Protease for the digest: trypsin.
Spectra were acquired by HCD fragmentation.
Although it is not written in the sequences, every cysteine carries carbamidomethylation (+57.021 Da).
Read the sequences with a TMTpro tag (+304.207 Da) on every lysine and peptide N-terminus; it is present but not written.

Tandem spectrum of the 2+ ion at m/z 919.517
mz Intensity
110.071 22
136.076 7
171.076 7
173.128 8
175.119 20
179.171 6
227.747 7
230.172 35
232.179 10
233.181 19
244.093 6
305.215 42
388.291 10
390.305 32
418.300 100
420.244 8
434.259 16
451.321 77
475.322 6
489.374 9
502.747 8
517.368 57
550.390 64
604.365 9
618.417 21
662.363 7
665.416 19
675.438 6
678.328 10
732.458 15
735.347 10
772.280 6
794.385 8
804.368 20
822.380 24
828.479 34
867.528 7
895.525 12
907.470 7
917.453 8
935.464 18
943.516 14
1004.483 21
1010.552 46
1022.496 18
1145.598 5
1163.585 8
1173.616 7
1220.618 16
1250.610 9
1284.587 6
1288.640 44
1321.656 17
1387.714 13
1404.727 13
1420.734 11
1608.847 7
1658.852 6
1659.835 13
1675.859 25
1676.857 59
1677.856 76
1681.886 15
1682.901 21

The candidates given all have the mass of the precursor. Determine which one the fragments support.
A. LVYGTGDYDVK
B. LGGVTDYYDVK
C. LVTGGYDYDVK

C fits best.

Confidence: firm, 99%
Ion assignments: 418.300 b1, 451.321 y1, 550.390 y2, 517.368 b2, 1010.552 b7, 1288.640 b9, 305.215 tag ion, 828.479 y4, 390.305 a1, 618.417 b3, 665.416 y3, 1321.656 y9, 1220.618 y8, 732.458 b5, 943.516 y5, 1387.714 b10, 895.525 b6, 1420.734 y10, 489.374 a2, 1163.585 y7, 136.076 immonium Y, 1173.616 b8, 867.528 a6, 675.438 b4